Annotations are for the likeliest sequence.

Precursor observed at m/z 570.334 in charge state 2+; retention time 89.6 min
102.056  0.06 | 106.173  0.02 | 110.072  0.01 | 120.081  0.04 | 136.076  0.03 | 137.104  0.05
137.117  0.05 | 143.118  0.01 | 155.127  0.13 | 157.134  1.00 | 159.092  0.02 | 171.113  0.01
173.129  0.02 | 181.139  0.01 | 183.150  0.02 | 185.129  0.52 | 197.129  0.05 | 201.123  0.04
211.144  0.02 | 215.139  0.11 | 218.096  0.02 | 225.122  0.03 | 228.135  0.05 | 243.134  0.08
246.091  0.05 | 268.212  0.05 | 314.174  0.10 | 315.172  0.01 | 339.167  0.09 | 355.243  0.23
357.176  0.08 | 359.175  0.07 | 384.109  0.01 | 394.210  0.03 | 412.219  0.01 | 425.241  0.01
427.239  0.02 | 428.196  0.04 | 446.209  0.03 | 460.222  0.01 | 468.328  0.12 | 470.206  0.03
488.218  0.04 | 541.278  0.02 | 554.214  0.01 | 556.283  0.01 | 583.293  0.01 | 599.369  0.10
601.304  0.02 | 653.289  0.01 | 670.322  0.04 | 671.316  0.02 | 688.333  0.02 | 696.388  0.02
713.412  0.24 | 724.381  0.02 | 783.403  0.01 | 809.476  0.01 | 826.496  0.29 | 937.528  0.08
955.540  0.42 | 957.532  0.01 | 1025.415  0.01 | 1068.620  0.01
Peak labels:
155.127  y1 +K(+8)
268.212  y2 +L
355.243  y3 +S
468.328  y4 +L
599.369  y5 +M
713.412  y6 +N
826.496  y7 +L
955.540  y8 +E
1068.620  y9 +L
185.129  b2 +AL
314.174  b3 +E
137.117  y1-18
696.388  y6-17
809.476  y7-17
937.528  y8-18
157.134  a2
173.129  int. LS-28
201.123  int. LS
215.139  int. LE-28
218.096  int. NM-28
225.122  int. LE-18
228.135  int. LN
243.134  int. LE
246.091  int. NM
339.167  int. ELN-18
357.176  int. ELN
359.175  int. LNM
446.209  int. NMLS
488.218  int. ELNM
102.056  E immonium
Hits:
  ALELNMLSLK(+8) | very strong, 99%
PTMs: a heavy SILAC label on K10
Calculated mass: 1138.6511 Da
Share of listed intensity explained: 85%
Bonds covered: 9 of 9
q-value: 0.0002
Protein match: Phosphoserine aminotransferase (PSAT1, Q9Y617)
Protein positions: 324-333
Taxon: Homo sapiens
Measured neutral mass: 1138.653 Da
Order not fixed by the main ion series: none

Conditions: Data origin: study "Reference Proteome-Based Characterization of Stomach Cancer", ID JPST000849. Organism of origin: Homo sapiens. Sample conditions: strain: SNU-1; material: cells; health: stomach cancer; fraction: fraction 7. Digestion protease: trypsin. The peptide ions were fragmented by HCD; the mass spectrometer was Q Exactive.